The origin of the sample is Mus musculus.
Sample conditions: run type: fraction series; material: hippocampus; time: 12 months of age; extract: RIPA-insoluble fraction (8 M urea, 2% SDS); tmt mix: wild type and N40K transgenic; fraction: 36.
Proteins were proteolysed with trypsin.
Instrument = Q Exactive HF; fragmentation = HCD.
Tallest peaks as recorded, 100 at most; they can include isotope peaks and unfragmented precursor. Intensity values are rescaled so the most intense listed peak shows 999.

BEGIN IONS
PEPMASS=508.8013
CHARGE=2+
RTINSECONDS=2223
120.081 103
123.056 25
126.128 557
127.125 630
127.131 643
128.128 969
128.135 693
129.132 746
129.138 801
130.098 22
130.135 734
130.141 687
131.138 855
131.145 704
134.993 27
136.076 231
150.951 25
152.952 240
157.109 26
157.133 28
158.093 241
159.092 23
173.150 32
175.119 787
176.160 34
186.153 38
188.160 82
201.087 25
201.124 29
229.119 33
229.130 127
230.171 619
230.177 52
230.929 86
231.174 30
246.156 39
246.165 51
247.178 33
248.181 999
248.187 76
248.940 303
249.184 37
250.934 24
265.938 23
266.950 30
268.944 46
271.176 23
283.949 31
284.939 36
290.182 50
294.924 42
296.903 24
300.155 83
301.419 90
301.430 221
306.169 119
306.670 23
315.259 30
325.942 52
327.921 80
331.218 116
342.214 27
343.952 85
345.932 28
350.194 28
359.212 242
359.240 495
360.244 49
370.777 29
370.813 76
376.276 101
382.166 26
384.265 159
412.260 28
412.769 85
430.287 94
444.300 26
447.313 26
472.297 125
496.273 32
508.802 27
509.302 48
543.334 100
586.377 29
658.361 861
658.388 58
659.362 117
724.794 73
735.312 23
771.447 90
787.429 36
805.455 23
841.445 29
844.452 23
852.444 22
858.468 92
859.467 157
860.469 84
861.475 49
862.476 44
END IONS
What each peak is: 175.119 -> y1+ +R, 246.156 -> y2+ +A, 359.240 -> y3+ +L, 658.388 -> y6+ +LAD, 359.212 -> b1+ +(+229.16)-E, 472.297 -> b2+ +L, 543.334 -> b3+ +A, 658.361 -> b4+ +D, 771.447 -> b5+ +L, 157.109 -> y1-H2O+, 158.093 -> y1-NH3+, 229.130 -> y2-NH3+, 342.214 -> y3-NH3+, 331.218 -> a1+, 444.300 -> a2+, 508.802 -> precursor++, 300.155 -> internal-LAD, 230.171 -> tag ion, 126.128 -> reporter ion, 127.125 -> reporter ion, 127.131 -> reporter ion, 128.128 -> reporter ion, 128.135 -> reporter ion, 129.132 -> reporter ion, 129.138 -> reporter ion, 130.135 -> reporter ion, 130.141 -> reporter ion, 131.138 -> reporter ion, 131.145 -> reporter ion, 231.174 -> tag ion iso1, 360.244 -> y3+ iso1, 659.362 -> b4+ iso1
Proposed peptide: (+229.16)-ELADLAR, 98%
Formula: C41[13C]4H78N11[15N]O14; Intensity explained: 71%; Protein: Trinucleotide repeat-containing gene 18 protein (Tnrc18, Q80WC3); Position in protein: 683-689; Stretches of unproven order: none